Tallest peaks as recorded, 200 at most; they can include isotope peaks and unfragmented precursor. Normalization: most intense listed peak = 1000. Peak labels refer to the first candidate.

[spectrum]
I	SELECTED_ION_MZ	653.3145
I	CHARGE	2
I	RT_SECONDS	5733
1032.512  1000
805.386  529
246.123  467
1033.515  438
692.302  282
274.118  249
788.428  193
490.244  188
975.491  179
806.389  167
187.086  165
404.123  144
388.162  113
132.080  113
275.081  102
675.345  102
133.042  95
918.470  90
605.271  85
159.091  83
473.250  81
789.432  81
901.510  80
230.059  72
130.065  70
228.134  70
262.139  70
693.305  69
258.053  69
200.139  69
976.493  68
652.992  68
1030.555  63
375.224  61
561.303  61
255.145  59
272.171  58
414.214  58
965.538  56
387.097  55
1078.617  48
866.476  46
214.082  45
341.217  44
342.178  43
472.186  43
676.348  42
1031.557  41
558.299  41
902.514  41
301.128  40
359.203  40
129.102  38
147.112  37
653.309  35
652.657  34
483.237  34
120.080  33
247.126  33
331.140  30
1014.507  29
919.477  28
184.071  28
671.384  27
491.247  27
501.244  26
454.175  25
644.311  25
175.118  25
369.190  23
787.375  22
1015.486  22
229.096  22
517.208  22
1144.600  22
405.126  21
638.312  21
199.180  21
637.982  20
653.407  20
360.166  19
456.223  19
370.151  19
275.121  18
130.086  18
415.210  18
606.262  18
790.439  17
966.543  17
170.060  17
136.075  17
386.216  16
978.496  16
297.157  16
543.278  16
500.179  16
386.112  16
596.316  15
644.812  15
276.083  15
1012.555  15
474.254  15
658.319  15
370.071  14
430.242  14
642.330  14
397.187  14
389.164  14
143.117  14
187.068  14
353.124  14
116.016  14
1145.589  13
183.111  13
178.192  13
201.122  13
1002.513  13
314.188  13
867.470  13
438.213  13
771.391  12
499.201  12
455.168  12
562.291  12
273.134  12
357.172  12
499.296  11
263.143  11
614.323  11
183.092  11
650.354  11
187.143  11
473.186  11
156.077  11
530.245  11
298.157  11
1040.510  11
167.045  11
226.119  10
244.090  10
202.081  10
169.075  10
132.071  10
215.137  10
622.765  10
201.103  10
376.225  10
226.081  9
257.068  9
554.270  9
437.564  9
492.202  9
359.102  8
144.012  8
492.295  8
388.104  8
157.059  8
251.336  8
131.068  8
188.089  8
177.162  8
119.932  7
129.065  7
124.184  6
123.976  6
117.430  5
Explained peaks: 175.118 [y1 +R], 272.171 [y2 +P], 359.203 [y3 +S], 490.244 [y4 +M], 605.271 [y5 +D], 692.302 [y6 +S], 805.386 [y7 +L], 918.470 [y8 +I], 975.491 [y9 +G], 1032.512 [y10 +G], 274.118 [b2 +SW], 331.140 [b3 +G], 388.162 [b4 +G], 501.244 [b5 +I], 614.323 [b6 +L], 255.145 [y2-NH3], 342.178 [y3-NH3], 787.375 [y7-H2O], 1014.507 [y10-H2O], 1015.486 [y10-NH3], 370.151 [b4-H2O], 483.237 [b5-H2O], 596.316 [b6-H2O], 246.123 [a2], 360.166 [a4], 473.250 [a5], 644.311 [parent-H2O^2], 183.111 [LS-H2O internal], 201.122 [LS internal], 228.134 [GGI internal], 301.128 [WGG internal], 341.217 [GGIL internal], 414.214 [WGGI internal], 159.091 [immonium W], 247.126 [a2 13C], 275.121 [b2 13C], 389.164 [b4 13C], 474.254 [a5 13C], 491.247 [y4 13C], 644.812 [parent-H2O^2 13C], 693.305 [y6 13C], 806.389 [y7 13C], 919.477 [y8 13C], 976.493 [y9 13C], 1033.515 [y10 13C]
Top candidate: SWGGILSDMSPR, almost certain, 99%
PTMs: none
Formula: C56H88N16O18S
Bonds covered: 10 of 11
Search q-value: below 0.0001
Organism: Homo sapiens
Precursor neutral mass: 1304.614 Da
Order not shown by the fragments: S1-W2
Another precursor seems to contribute: C[+57.0215]NEIINWLDK [z=2] - 147.112 [y1], 262.139 [y2], 275.081 [b2], 375.224 [y3], 404.123 [b3], 517.208 [b4], 561.303 [y4], 675.345 [y5], 788.428 [y6], 901.510 [y7], 1030.555 [y8], 1144.600 [y9]

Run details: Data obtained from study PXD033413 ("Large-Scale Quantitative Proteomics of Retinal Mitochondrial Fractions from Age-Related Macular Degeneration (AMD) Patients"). The sample was sourced from Homo sapiens. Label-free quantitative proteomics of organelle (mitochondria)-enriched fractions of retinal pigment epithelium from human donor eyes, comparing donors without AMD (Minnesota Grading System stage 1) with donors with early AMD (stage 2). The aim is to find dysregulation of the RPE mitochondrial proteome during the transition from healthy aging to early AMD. Conditions of this sample: material: retinal pigment epithelium, organelle-enriched fraction; clinical group: no AMD (Minnesota Grading System stage 1). Digestion of the proteins employed trypsin. Spectra were acquired on Orbitrap Fusion Lumos.